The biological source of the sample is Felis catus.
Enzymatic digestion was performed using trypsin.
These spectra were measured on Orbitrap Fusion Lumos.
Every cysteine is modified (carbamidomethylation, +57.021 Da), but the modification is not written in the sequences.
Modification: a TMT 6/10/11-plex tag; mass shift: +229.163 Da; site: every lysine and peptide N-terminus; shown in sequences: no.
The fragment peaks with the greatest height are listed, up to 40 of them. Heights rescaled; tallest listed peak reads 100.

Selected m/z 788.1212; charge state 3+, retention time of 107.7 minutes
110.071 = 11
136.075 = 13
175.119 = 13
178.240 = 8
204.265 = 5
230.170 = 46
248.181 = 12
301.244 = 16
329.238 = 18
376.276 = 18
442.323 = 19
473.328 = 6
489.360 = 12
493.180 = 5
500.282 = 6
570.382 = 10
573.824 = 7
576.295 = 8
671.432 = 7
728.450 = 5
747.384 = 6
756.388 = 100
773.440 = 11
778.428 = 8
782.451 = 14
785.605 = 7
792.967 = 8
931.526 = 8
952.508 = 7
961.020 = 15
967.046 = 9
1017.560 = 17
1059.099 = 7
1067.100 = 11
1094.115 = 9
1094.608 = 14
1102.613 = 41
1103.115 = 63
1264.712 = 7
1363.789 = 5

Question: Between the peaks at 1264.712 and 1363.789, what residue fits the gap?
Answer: Between the peaks lies a gap of 99.077, matching valine (V), for which the residue mass is 99.068.

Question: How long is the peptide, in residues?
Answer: Its length is 17 residues.

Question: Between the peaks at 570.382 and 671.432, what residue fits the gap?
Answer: Difference 101.050, in line with threonine (T) (residue mass 101.048).

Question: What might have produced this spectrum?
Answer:
* VLQTEQAVKEYNALAAR - 0.99

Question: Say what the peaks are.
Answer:
136.075,imm. Y
175.119,y1
230.170,intact tag
301.244,a1
329.238,b1
442.323,b2
570.382,b3
671.432,b4
728.450,b9^2
773.440,y12-NH3^2
778.428,y7
782.451,parent-NH3^3
792.967,b10^2
931.526,b12^2
952.508,y15-NH3^2
961.020,y15^2
967.046,b13^2
1017.560,y16^2
1059.099,b15^2
1094.608,b16^2
1264.712,y9
1363.789,y10

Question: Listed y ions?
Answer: y1, y7, y9, y10, y15 and y16.

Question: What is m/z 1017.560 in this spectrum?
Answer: m/z 1017.560 is assigned as y16^2, that is, the last 16 residues (LQTEQAVKEYNALAAR), charge 2+.

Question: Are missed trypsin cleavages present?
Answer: The enzyme failed to cut after K9, giving a count of 1.